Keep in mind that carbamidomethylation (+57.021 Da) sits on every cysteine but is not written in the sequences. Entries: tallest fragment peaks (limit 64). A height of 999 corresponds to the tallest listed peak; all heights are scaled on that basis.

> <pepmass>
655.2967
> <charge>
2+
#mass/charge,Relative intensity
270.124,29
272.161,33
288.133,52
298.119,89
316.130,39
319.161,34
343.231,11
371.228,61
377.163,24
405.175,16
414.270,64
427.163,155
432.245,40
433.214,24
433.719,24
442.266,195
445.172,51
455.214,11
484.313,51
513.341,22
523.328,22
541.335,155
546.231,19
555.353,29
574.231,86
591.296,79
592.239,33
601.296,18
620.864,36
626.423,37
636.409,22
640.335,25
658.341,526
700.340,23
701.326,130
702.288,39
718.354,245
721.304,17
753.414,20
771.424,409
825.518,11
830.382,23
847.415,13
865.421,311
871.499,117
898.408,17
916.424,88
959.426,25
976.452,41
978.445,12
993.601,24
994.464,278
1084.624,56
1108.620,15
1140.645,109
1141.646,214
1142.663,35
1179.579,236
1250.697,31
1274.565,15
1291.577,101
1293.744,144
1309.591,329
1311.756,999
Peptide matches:
1) EWEFQK(hib)YGH [about even, 40%]
Assigned peaks:
mz,ion
288.133,a2
298.119,b2-H2O
316.130,b2
405.175,internal EFQ
427.163,b3-H2O
433.214,y6 2+
433.719,y6 2+ M+1
445.172,b3
574.231,b4-H2O
592.239,b4
701.326,y5-NH3
702.288,b5-H2O
718.354,y5
865.421,y6
916.424,b6-H2O
976.452,y7-H2O
994.464,y7
1309.591,parent

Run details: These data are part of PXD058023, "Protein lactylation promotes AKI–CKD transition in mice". The sample was obtained from Mus musculus. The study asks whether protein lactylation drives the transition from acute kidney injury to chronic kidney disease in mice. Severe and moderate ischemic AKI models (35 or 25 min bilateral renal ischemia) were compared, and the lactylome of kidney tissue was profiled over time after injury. Sample conditions: material: kidney. Proteolysis: trypsin. Run on timsTOF Pro. Processing: isotope clusters collapsed and converted to charge 1; other peaks left as measured.